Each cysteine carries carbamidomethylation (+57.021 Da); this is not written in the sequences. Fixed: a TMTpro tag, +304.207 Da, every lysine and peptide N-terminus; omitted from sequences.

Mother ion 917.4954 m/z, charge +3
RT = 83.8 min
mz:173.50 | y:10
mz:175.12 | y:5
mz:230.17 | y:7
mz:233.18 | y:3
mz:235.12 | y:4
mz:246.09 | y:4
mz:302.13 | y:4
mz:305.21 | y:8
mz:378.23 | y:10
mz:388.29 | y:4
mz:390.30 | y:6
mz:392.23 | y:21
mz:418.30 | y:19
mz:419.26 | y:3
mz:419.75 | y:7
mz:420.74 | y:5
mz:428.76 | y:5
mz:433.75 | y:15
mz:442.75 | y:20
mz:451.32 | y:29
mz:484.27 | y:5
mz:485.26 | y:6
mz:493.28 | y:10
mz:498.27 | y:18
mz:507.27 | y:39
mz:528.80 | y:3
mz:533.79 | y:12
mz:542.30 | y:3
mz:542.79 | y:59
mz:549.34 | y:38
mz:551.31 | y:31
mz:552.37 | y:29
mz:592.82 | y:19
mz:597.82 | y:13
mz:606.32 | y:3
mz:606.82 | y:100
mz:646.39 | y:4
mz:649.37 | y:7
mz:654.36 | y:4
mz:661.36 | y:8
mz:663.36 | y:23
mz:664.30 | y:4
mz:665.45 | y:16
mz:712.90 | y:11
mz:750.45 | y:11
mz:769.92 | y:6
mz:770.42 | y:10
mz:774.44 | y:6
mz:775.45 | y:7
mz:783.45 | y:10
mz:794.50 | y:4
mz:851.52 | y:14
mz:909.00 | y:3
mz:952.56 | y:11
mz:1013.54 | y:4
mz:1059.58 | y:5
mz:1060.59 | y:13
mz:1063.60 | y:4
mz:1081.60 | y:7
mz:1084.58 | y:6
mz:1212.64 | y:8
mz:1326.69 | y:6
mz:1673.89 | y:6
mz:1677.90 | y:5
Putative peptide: IMPHTEAQIVNMETGELTK
Confidence in the match: near certain
Close rivals: none close
Explained intensity: 73%; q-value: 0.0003; Observed mass: 2749.464 Da; Order not shown by the fragments: none
Fragment ions: 235.12: internal PH | 246.09: internal NM | 302.13: internal TEA | 305.21: cleaved tag | 390.30: a1 | 392.23: b4^2 | 418.30: b1 | 433.75: b5-H2O^2 | 442.75: b5^2 | 451.32: y1 | 498.27: b6-H2O^2 | 507.27: b6^2 | 533.79: b7-H2O^2 | 542.79: b7^2 | 549.34: b2 | 552.37: y2 | 597.82: b8-H2O^2 | 606.82: b8^2 | 646.39: b3 | 654.36: b9-H2O^2 | 663.36: b9^2 | 664.30: internal PHTEAQ | 665.45: y3 | 712.90: b10^2 | 769.92: b11^2 | 770.42: b11^2 M+1 | 783.45: b4 | 794.50: y4 | 851.52: y5 | 952.56: y6 | 1013.54: b6 | 1063.60: y7-H2O | 1081.60: y7 | 1084.58: b7 | 1212.64: b8 | 1326.69: y9

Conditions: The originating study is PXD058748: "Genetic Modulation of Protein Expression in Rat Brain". Sample species: Rattus norvegicus. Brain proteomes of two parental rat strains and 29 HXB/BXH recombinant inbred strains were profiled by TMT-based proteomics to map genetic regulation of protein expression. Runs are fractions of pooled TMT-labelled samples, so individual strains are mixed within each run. Sample conditions: material: whole brain. The proteins underwent trypsin digestion. Mass spectrometer: Orbitrap Fusion. Fragmentation method: HCD.